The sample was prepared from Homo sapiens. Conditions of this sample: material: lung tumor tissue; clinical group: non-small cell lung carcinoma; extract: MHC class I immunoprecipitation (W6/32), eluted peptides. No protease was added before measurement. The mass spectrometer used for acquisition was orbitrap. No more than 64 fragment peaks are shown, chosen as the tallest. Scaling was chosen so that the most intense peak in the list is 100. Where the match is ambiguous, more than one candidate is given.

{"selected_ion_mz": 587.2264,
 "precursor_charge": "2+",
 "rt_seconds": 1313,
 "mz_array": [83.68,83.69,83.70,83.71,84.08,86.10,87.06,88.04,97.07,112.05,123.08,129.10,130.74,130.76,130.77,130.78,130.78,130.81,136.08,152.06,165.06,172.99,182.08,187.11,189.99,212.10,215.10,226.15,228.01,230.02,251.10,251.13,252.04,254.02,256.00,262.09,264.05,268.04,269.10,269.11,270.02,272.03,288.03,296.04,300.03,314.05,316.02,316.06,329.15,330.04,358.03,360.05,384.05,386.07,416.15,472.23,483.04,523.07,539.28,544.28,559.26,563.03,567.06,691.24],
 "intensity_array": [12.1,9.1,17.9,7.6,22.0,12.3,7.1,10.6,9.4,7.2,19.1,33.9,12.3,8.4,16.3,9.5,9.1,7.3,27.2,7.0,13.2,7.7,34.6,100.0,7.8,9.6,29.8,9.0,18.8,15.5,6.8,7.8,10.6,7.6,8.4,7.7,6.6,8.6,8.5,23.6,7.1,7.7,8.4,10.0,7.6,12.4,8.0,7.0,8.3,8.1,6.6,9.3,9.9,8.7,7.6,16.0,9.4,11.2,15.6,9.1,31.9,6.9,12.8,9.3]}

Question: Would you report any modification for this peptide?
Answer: Yes, report oxidation on M8.

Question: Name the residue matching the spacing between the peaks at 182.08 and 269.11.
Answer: The gap amounts to 87.03; the matching residue is serine (S) at residue mass 87.03.

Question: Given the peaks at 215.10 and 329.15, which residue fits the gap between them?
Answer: Gap 114.05: asparagine (N), residue mass 114.04.

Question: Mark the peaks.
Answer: 182.08 [y1] | 269.11 [y2] | 416.15 [y3] | 215.10 [b2] | 329.15 [b3] | 251.10 [y2-H2O] | 88.04 [a1] | 187.11 [a2] | 87.06 [immonium N] | 136.08 [immonium Y]

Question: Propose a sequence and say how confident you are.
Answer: DVNSNNNM[+15.9949]SY
Confidence in the match: 0.99